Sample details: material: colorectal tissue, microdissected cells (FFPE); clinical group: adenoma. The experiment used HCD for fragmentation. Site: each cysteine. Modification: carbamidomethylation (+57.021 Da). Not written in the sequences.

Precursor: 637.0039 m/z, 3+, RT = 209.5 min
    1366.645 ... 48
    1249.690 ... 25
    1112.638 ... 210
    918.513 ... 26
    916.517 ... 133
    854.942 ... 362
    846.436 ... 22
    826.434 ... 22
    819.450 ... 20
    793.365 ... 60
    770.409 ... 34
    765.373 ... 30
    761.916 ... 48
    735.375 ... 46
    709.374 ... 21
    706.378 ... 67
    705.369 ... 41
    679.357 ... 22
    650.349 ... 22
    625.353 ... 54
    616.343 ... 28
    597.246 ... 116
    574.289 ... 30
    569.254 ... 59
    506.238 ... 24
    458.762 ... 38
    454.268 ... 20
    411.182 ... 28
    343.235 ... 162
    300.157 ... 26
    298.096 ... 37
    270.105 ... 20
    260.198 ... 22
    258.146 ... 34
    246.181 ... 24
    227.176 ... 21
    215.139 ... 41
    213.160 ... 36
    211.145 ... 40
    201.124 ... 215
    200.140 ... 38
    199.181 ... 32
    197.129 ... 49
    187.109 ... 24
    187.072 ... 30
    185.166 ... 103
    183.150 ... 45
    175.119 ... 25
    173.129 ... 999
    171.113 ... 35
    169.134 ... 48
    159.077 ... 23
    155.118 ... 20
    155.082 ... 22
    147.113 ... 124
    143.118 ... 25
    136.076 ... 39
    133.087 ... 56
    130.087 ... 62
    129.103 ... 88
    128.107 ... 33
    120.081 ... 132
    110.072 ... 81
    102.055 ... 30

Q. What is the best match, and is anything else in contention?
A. SLGELCHPVPLSFEPVK
How sure: very strong, 99%

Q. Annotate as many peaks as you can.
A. imm. E 102.055 | imm. H 110.072 | imm. F 120.081 | y1-H2O+ 129.103 | y1-NH3+ 130.087 | internal LG-CO 143.118 | y1+ 147.113 | internal GE-CO 159.077 | internal PV-CO 169.134 | internal LG 171.113 | a2+ 173.129 | internal PL-CO 183.150 | internal GE 187.072 | internal PV 197.129 | b2+ 201.124 | internal PL 211.145 | y2+ 246.181 | b3+ 258.146 | internal CH 298.096 | internal LGE 300.157 | y3+ 343.235 | internal LCH 411.182 | y4-H2O+ 454.268 | y8++ 458.762 | internal PLSFE 574.289 | y11-H2O++ 616.343 | y11++ 625.353 | y12++ 705.369 | y6+ 706.378 | y13++ 761.916 | y14++ 826.434 | y15-NH3++ 846.436 | y15++ 854.942 | y8+ 916.517 | y10+ 1112.638 | y11+ 1249.690

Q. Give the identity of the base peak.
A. At m/z 173.129: a2+, corresponding to the first 2 residues (SL), charge 1+, minus CO.

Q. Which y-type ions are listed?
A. y1, y2, y3, y6, y8, y10, y11, y12, y13, y14 and y15.

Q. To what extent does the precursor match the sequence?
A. Since the calculated m/z is 637.0011, the error works out to +4.4 ppm.

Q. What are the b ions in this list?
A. b2 and b3.